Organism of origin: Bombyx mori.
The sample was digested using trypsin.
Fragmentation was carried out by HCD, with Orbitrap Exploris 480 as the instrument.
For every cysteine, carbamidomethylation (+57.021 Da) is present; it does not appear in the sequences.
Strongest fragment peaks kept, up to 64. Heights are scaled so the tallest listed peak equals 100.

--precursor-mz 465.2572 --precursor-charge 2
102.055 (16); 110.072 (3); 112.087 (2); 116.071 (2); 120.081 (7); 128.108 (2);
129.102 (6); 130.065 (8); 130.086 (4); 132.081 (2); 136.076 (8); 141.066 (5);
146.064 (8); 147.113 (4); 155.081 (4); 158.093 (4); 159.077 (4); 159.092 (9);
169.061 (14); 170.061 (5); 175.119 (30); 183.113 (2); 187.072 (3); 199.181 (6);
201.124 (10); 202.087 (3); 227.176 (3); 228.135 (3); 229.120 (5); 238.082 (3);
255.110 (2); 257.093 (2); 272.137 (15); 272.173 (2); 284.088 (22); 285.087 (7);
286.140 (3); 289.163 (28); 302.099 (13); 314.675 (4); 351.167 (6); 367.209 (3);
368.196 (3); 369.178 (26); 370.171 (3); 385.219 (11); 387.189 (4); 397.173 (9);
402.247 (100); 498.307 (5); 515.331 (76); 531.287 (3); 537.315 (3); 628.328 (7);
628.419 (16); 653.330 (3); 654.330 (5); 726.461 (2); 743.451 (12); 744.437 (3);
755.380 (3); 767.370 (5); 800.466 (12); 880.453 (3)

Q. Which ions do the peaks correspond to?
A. 102.055 [a1] | 112.087 [immonium R-NH3] | 158.093 [y1-NH3] | 159.077 [a2] | 169.061 [b2-H2O] | 175.119 [y1] | 187.072 [b2] | 199.181 [int. LL-CO] | 201.124 [int. DL-CO] | 227.176 [int. LL] | 228.135 [int. LN] | 229.120 [int. DL] | 272.137 [y2-NH3] | 284.088 [b3-H2O] | 286.140 [int. GDL] | 289.163 [y2] | 302.099 [b3] | 385.219 [y3-NH3] | 397.173 [b4-H2O] | 402.247 [y3] | 498.307 [y4-NH3] | 515.331 [y4] | 628.419 [y5] | 800.466 [y7]

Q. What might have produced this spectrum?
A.
1. EGDLLLNR (almost certain)

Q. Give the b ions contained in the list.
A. b2 and b3.

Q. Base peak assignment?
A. mz=402.247; ion=y3; description=the last 3 residues (LNR), charge 1+